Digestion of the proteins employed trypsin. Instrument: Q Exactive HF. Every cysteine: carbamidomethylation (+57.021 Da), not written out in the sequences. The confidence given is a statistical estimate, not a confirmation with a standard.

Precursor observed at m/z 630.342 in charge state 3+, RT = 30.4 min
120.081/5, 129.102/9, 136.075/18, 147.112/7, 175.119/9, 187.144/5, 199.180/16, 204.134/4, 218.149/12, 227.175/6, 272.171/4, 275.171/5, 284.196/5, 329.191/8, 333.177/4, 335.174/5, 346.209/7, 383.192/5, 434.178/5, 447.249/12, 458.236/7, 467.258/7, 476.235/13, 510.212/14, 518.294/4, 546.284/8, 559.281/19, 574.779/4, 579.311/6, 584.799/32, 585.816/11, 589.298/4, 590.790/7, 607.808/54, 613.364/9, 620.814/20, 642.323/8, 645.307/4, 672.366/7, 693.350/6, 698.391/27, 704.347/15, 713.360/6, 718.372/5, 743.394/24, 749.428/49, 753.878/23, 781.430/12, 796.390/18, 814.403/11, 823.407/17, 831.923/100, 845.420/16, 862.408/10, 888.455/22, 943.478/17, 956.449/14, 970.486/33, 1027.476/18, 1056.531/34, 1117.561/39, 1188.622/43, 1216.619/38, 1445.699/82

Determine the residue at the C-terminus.
K, that is, lysine.

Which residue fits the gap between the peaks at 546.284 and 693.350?
The gap amounts to 147.066; the matching residue is phenylalanine (F) at residue mass 147.068.

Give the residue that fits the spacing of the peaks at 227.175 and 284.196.
Measured gap 57.021 versus residue mass 57.021: a match to glycine (G).

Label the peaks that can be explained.
147.112 (y1 +K), 218.149 (y2 +A), 333.177 (y3 +D), 546.284 (y5 +VN), 693.350 (y6 +F), 704.347 (y12²⁺), 753.878 (y13²⁺ +V), 831.923 (y15²⁺ +GV), 888.455 (y16²⁺ +L), 227.175 (b2 +LL), 284.196 (b3 +G), 672.366 (b12²⁺), 129.102 (y1-H2O), 645.307 (y11-NH3²⁺), 823.407 (y15-NH3²⁺), 199.180 (a2), 120.081 (imm. F)

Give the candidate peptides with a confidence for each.
LLGVVTNRDVEFVNDAK, confident, 99%